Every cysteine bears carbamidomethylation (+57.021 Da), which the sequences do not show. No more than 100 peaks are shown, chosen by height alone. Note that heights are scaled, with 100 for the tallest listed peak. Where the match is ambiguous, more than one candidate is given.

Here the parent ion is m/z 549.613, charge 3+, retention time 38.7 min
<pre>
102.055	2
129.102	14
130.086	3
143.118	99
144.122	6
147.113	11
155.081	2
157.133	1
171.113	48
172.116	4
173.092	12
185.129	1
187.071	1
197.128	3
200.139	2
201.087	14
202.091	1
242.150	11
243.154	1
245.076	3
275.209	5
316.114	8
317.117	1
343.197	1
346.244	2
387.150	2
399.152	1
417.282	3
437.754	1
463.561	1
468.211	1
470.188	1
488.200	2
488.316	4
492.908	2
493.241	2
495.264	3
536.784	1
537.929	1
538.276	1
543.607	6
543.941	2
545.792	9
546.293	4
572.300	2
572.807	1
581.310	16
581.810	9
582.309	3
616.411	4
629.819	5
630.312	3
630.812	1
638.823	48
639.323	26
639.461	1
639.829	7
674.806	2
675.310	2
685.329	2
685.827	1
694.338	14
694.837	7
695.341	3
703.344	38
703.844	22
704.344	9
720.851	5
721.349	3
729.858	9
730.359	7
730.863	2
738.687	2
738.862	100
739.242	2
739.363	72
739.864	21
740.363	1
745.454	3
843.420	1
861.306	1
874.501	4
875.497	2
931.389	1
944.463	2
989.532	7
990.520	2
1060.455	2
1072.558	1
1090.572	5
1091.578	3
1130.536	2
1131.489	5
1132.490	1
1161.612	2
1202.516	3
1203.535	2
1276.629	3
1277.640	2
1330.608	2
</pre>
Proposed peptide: GLAEDATDEEKAAAKK
Confidence: 99%
PTMs: none | Theoretical neutral mass: 1645.8159 Da | Bonds covered: 14 of 15 | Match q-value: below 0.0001 | Neutral mass: 1645.817 Da
Labelled peaks: 102.055: immonium E; 129.102: y1-H2O; 130.086: y1-NH3; 143.118: a2; 144.122: a2 M+1; 147.113: y1; 155.081: internal AT-H2O; 157.133: internal LA-CO; 171.113: b2; 172.116: b2 M+1; 173.092: internal AT; 185.129: internal LA; 187.071: internal DA; 200.139: internal KA; 201.087: internal AE; 202.091: internal AE M+1; 242.150: b3; 243.154: b3 M+1; 245.076: internal ED; 275.209: y2; 316.114: internal AED; 317.117: internal AED M+1; 346.244: y3; 387.150: internal AEDA; 417.282: y4; 437.754: y8++; 468.211: b5-H2O; 488.316: y5; 492.908: y14+++; 493.241: y14+++ M+1; 495.264: y9++; 536.784: y10-H2O++; 543.607: parent-H2O+++; 543.941: parent-H2O+++ M+1; 545.792: y10++; 546.293: y10++ M+1; 572.300: y11-H2O++; 572.807: y11-H2O++ M+1; 581.310: y11++; 581.810: y11++ M+1; 582.309: y11++ M+2; 616.411: y6; 629.819: y12-H2O++; 630.312: y12-NH3++; 630.812: y12-NH3++ M+1; 638.823: y12++; 639.323: y12++ M+1; 639.829: y12++ M+2; 694.338: y13-H2O++; 694.837: y13-H2O++ M+1; 695.341: y13-H2O++ M+2; 703.344: y13++; 703.844: y13++ M+1; 704.344: y13++ M+2; 729.858: y14-H2O++; 730.359: y14-H2O++ M+1; 730.863: y14-H2O++ M+2; 738.862: y14++; 739.363: y14++ M+1; 739.864: y14++ M+2; 740.363: y14++ M+3; 745.454: y7; 874.501: y8; 875.497: y8 M+1; 989.532: y9; 1072.558: y10-H2O; 1090.572: y10; 1091.578: y10 M+1; 1161.612: y11; 1276.629: y12; 1277.640: y12 M+1

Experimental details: The proteins underwent trypsin digestion. Measured on Orbitrap Exploris 480 (HCD).